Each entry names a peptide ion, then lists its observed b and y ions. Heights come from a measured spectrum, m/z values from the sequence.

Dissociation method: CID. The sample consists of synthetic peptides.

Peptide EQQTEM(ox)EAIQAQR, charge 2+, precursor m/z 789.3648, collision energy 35
303.178[10%] y2
374.215[35%] y3
386.167[2%] b3
502.273[100%] y4
615.357[32%] y5
616.257[11%] b5
660.814[19%] y11++
686.394[22%] y6
724.844[1%] y12++
763.293[5%] b6
815.437[16%] y7
892.335[4%] b7
962.472[32%] y8
963.372[19%] b8
1076.456[28%] b9
1091.515[14%] y9
1192.563[17%] y10
1204.515[12%] b10
1275.552[5%] b11
1320.621[4%] y11
1403.611[7%] b12

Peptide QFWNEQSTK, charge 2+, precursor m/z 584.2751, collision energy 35
248.160[17%] y2
276.134[17%] b2
335.193[67%] y3
446.712[83%] y7++
463.251[83%] y4
592.294[50%] y5
706.337[100%] y6
892.416[83%] y7

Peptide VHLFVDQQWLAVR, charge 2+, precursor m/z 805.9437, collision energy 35
237.135[25%] b2
274.187[7%] y2
345.224[28%] y3
350.219[67%] b3
458.309[21%] y4
497.287[25%] b4
596.355[43%] b5
631.338[1%] y10++
633.835[9%] b10++
644.388[27%] y5
687.880[7%] y11++
711.382[36%] b6
718.888[2%] b12++
756.410[56%] y12++
772.446[19%] y6
839.441[11%] b7
900.505[55%] y7
967.500[21%] b8
1015.532[99%] y8
1114.600[67%] y9
1153.579[20%] b9
1261.669[94%] y10
1266.663[32%] b10
1337.700[13%] b11
1374.753[100%] y11
1436.769[25%] b12